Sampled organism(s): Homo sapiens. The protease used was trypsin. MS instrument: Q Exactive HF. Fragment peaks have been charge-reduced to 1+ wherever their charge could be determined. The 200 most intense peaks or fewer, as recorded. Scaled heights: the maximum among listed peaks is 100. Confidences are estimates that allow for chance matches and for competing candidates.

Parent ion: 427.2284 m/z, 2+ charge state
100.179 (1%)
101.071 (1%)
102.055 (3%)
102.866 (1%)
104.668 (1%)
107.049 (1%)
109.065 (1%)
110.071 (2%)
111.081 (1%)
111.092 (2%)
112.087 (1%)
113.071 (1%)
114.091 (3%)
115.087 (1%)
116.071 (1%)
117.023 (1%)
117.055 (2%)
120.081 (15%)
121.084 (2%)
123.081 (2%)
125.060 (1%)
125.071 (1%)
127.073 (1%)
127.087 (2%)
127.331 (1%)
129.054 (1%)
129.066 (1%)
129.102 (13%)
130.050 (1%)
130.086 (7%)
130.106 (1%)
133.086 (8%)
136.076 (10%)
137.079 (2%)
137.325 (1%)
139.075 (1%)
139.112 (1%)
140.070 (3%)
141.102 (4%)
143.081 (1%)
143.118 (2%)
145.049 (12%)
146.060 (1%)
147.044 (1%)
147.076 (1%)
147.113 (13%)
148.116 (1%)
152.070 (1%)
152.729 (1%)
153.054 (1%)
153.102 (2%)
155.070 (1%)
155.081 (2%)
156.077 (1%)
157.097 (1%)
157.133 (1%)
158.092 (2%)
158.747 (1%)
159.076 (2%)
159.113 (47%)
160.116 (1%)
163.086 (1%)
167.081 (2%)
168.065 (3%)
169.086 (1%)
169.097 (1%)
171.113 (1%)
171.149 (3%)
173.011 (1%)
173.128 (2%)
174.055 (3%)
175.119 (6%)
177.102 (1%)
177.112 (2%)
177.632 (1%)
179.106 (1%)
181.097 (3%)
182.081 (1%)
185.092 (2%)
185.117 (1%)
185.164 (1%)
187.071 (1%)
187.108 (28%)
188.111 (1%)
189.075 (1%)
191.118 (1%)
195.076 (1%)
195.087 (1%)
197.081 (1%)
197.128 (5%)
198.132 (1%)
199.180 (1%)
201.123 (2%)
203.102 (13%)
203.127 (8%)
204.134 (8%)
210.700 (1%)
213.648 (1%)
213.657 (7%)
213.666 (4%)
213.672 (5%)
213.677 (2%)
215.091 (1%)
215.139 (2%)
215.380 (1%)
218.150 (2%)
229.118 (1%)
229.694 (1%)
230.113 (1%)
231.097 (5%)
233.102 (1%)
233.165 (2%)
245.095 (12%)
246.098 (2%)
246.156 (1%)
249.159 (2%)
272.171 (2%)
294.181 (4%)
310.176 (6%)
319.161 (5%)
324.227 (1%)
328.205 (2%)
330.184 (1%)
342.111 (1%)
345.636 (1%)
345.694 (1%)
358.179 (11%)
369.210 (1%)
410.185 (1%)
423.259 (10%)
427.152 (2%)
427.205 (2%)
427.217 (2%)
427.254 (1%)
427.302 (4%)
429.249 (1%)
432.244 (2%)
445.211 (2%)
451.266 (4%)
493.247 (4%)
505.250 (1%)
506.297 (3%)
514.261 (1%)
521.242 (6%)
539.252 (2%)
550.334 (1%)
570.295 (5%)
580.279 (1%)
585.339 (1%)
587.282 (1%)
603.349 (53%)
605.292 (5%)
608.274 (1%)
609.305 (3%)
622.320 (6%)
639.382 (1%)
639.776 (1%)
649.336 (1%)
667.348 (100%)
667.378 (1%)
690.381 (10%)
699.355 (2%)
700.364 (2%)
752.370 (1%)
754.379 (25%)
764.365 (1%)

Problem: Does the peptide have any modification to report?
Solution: Yes. Mods: oxidation on M4.

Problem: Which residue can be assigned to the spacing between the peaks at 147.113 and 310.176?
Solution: The residue mass of tyrosine (Y) is 163.063, which matches the gap of 163.063.

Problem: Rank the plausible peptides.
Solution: VSPM[+15.9949]LYK [0.99]

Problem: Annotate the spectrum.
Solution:
y1-H2O: 129.102
y1-NH3: 130.086
y1-H2O 13C: 130.106
imm Y: 136.076
imm Y 13C: 137.079
y1: 147.113
y1 13C: 148.116
internal SP-CO: 157.097
a2: 159.113
a2 13C: 160.116
internal SP-H2O: 167.081
b2-H2O: 169.097
internal SP: 185.092
b2: 187.108
b2 13C: 188.111
internal PM[+15.9949]: 245.095
internal PM[+15.9949] 13C: 246.098
y2: 310.176
internal PM[+15.9949]L: 358.179
y3: 423.259
internal SPM[+15.9949]L: 445.211
y4-CH4SO: 506.297
internal PM[+15.9949]LY: 521.242
y4: 570.295
y5-CH4SO: 603.349
y5: 667.348
y6-CH4SO: 690.381
y6: 754.379

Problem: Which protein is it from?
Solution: Cullin-4A (CUL4A, Q13619), residues 98 to 104.

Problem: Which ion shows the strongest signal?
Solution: The identity of the m/z 667.348 peak is y5: the last 5 residues (PMLYK), charge 1+.

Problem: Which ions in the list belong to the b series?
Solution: b2.

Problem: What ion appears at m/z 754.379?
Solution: That's y6 at m/z 754.379, in other words the last 6 residues (SPMLYK), charge 1+.